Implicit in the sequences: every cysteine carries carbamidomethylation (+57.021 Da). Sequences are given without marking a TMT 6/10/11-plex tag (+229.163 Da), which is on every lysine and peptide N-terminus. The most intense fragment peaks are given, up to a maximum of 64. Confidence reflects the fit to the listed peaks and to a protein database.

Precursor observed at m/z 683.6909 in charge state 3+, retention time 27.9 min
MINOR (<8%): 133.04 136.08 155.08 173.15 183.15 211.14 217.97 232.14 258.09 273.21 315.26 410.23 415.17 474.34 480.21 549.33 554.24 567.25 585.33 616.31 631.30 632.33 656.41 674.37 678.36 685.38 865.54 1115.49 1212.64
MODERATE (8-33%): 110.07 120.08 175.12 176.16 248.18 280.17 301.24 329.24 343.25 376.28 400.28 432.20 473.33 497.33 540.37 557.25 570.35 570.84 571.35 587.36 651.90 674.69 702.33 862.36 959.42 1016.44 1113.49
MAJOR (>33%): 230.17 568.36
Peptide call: VPAAPLSAPGPCAAQPCR
Reliability: 0.99
PTMs: only the fixed ones
Theoretical neutral mass: 2048.0498 Da
Error: +0.5 ppm
Share of listed intensity explained: 55%
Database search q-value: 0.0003
Protein: Delta and Notch-like epidermal growth factor-related receptor (DNER, Q8NFT8)
Species: Homo sapiens
Precursor neutral mass: 2048.051 Da
Cleavage: one end was not made by the enzyme
Order taken from the database: P2-A3, P5-S7, A14-Q15, P16-C17
What each peak is:
| m/z | ion |
|---|---|
| 568.36 | b4 |
| 230.17 | intact tag |
| 1113.49 | y10 |
| 329.24 | b1 |
| 432.20 | y3 |
| 862.36 | y7 |
| 702.33 | y6 |
| 175.12 | y1 |
| 1016.44 | y9 |
| 959.42 | y8 |
| 301.24 | a1 |
| 497.33 | b3 |
| 557.25 | y10^2 |
| 540.37 | a4 |
| 258.09 | int PC |
| 183.15 | int PL-CO |
| 631.30 | y5 |
| 155.08 | int PG |
| 865.54 | b7 |
| 415.17 | y3-NH3 |
| 480.21 | y8^2 |
| 133.04 | imm. C(cam) |
| 211.14 | int PL |

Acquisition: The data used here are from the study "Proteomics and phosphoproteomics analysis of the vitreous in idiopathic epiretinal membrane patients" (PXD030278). The sample derives from Homo sapiens. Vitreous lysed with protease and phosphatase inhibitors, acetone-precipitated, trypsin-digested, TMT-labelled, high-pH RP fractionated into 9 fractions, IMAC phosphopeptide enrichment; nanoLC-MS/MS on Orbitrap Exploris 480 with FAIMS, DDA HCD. Conditions of this sample: material: vitreous humor. The enzyme used for digestion was trypsin. Spectra were recorded on Orbitrap Exploris 480 using HCD fragmentation.